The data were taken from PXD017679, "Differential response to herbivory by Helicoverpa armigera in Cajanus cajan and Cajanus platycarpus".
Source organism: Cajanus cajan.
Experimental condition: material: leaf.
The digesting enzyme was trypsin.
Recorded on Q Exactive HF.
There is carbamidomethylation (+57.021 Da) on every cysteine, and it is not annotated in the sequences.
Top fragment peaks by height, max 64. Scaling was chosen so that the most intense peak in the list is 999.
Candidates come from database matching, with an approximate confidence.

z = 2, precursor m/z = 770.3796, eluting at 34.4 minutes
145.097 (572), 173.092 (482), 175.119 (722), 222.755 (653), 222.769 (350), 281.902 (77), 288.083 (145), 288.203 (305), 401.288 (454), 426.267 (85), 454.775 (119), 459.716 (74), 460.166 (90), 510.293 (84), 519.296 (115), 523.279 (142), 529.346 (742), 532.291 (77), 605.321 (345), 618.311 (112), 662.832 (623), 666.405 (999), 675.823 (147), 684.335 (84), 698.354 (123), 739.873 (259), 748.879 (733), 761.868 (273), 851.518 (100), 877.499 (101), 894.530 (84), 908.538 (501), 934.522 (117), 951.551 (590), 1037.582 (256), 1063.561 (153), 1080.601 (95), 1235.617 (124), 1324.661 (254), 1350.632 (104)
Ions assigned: nothing assigned
Interpretation: no confident match
Neutral mass: 1538.745 Da